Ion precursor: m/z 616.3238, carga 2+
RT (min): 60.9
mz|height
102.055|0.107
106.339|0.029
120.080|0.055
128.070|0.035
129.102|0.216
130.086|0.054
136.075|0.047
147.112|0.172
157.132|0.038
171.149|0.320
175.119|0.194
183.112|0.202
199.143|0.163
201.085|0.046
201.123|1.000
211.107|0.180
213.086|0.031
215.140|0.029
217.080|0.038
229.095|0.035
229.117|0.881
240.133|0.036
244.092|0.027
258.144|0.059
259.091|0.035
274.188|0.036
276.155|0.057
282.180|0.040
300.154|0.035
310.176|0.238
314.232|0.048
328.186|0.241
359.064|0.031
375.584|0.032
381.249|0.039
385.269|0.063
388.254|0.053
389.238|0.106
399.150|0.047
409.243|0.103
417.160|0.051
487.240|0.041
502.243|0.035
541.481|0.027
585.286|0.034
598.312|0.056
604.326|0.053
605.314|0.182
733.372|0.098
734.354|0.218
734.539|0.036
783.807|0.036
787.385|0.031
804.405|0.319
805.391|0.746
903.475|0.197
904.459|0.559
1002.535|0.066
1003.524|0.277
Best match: EVVVAESELQ[+0.9840]K (99%)
Molecular formula: C53H90N12O21 | Calculated mass: 1230.6343 Da | Bonds covered: 8 of 10 | Protein: Protein DPCD (DPCD, Q9BVM2) | Taxon: Homo sapiens | Observed mass: 1230.633 Da
Labelled peaks:
mz,ion
147.112,y1
276.155,y2
389.238,y3
605.314,y5
734.354,y6
805.391,y7
904.459,y8
1003.524,y9
229.117,b2
328.186,b3
129.102,y1-H2O
130.086,y1-NH3
258.144,y2-H2O
787.385,y7-H2O
211.107,b2-H2O
310.176,b3-H2O
409.243,b4-H2O
102.055,a1
201.123,a2
171.149,int VV-CO
199.143,int VV
201.085,int AE
217.080,int ES
300.154,int VAE
417.160,int AESE

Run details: Species of origin: Homo sapiens. Sample conditions: material: ejaculated spermatozoa. Cleavage enzyme: trypsin. Spectra were acquired by HCD fragmentation.